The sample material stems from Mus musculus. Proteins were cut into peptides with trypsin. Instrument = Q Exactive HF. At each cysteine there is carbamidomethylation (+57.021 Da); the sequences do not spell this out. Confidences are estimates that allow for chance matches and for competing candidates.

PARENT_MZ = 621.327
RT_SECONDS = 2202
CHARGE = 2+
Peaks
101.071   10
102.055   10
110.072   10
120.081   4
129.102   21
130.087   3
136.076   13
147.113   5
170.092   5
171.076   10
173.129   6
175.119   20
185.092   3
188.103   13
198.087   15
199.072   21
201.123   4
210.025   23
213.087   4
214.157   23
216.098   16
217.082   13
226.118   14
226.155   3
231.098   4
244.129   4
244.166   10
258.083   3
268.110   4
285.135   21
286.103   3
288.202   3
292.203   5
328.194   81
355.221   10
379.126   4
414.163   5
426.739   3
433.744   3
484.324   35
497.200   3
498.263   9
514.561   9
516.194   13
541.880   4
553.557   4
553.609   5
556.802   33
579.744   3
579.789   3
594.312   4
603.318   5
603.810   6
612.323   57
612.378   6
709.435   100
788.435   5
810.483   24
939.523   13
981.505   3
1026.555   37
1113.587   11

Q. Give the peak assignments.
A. 175.119 (y1 +R) | 288.202 (y2 +L) | 484.324 (y4 +PV) | 612.378 (y5 +Q) | 709.435 (y6 +P) | 355.221 (y6²⁺) | 810.483 (y7 +T) | 939.523 (y8 +E) | 1026.555 (y9 +S) | 1113.587 (y10 +S) | 216.098 (b2 +QS) | 198.087 (b2-H2O) | 199.072 (b2-NH3) | 286.103 (b3-NH3) | 414.163 (b4-H2O) | 516.194 (b5-NH3) | 101.071 (a1) | 188.103 (a2) | 612.323 (precursor-H2O²⁺) | 213.087 (internal ET-H2O) | 217.082 (internal SE) | 226.118 (internal PQ) | 231.098 (internal ET) | 102.055 (Imm-E)

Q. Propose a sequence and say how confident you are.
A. QSSETPQPVLR
Certainty: high
Other possibilities: none found

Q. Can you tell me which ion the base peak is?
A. Ion: y6. m/z: 709.435. Corresponds to the last 6 residues (PQPVLR), charge 1+.

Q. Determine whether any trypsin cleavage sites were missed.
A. No missed cleavages.

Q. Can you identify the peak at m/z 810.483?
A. m/z: 810.483 | Ion: y7 | Description: the last 7 residues (TPQPVLR), charge 1+

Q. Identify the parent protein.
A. Pleckstrin homology-like domain family B member 2 (Phldb2, Q8K1N2), residues 396 to 406.